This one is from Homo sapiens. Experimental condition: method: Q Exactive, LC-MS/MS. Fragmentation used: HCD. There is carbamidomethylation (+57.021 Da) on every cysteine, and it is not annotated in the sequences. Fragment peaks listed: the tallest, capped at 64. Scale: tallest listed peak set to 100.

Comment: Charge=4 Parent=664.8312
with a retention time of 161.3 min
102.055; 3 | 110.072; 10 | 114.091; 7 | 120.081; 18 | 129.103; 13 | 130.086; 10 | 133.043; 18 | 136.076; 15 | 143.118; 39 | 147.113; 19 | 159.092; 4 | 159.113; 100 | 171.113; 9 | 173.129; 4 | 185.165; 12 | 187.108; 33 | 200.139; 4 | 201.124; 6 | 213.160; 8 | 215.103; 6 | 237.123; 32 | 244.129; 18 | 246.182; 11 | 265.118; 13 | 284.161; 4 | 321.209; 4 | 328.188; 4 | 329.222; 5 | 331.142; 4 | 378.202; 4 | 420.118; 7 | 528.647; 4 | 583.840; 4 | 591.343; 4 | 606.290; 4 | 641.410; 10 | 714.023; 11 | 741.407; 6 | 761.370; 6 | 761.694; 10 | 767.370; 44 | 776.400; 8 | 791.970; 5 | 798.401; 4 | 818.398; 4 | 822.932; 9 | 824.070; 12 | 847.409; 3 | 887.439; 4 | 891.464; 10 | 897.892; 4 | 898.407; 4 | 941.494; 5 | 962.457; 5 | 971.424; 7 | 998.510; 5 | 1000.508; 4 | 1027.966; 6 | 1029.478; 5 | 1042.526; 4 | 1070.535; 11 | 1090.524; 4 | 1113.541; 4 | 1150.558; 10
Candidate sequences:
1) SVGICGSDVHYWEYGRIGNFIVK: confident
Modified residues: only the fixed ones | Calculated mass: 2655.2904 Da | Share of listed intensity explained: 70% | Backbone bonds with an ion: 11 of 22 | From protein: Sorbitol dehydrogenase (SORD, Q00796) | Neutral mass: 2655.296 Da | Order not fixed by the main ion series: S1-V2, G6-S7, D8-V9, W12-E13, Y14-I21
Peak annotations: a2+ at 159.11, y19+++ at 767.37, internal-GI-CO at 143.12, b2+ at 187.11, y1+ at 147.11, b3+ at 244.13, imm(F) at 120.08, imm(C(cam)) at 133.04, imm(Y) at 136.08, y1-H2O+ at 129.10, internal-IV-CO at 185.17, y21+++ at 824.07, y18++ at 1070.54, y2+ at 246.18, y18+++ at 714.02, y1-NH3+ at 130.09, y14++ at 891.46, imm(H) at 110.07, y19++ at 1150.56, internal-GI at 171.11, y13++ at 822.93, internal-IV at 213.16, internal-CGSD at 420.12, internal-DV at 215.10, y12++ at 741.41, y16++ at 998.51, imm(W) at 159.09, y10++ at 583.84, internal-GIC at 331.14, imm(E) at 102.06